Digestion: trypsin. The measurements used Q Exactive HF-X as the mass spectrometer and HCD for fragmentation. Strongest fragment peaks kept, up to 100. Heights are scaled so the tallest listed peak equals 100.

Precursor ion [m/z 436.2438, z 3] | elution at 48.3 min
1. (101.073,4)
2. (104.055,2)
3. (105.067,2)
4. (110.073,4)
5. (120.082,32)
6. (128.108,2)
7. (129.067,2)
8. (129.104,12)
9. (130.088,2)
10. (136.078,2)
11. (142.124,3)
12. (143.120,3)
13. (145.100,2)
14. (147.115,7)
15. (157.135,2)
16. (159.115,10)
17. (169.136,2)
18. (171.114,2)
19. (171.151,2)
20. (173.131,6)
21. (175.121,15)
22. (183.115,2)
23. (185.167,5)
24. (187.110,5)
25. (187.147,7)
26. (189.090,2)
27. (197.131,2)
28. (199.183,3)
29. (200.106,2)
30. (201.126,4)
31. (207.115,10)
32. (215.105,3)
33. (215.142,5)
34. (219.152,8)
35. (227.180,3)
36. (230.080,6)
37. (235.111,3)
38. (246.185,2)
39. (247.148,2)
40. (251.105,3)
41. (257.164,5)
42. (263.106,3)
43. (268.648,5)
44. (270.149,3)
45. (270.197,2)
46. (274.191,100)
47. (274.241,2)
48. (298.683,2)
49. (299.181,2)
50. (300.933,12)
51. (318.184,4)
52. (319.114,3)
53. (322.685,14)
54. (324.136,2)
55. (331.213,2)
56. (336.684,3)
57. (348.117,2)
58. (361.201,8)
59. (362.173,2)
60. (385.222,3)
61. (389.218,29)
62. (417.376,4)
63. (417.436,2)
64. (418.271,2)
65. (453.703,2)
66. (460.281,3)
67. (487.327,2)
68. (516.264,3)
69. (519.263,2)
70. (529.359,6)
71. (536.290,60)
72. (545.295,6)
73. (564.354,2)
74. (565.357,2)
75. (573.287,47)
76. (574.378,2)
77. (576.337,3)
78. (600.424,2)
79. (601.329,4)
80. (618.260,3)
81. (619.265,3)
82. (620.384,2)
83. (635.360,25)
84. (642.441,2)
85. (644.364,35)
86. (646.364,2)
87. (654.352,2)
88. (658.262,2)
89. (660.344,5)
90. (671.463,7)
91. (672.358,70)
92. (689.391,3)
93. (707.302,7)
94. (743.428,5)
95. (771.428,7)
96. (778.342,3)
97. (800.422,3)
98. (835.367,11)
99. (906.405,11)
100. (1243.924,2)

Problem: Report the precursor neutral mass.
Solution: 1305.710 Da, the result of (m/z minus 1.00728) times 3.

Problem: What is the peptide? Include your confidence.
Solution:
1. LRDMGVVFDVR - almost certain, 99%

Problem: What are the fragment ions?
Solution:
- imm M, 104.055
- imm F, 120.082
- y(1), 175.121
- internal DV-CO, 187.110
- internal DV, 215.105
- internal VF-CO, 219.152
- internal FD-CO, 235.111
- internal VF, 247.148
- y(2)-NH3, 257.164
- internal FD, 263.106
- y(4)^2, 268.648
- b(2), 270.197
- y(2), 274.191
- y(5)^2, 318.184
- b(6)^2, 336.684
- internal VFD, 362.173
- b(3), 385.222
- y(3), 389.218
- b(4), 516.264
- y(9)^2, 519.263
- y(4), 536.290
- a(5), 545.295
- b(5), 573.287
- y(5), 635.360
- a(6), 644.364
- b(6)-H2O, 654.352
- b(6), 672.358
- a(7), 743.428
- b(7), 771.428

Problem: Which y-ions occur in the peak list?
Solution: y1, y2, y3, y4, y5 and y9.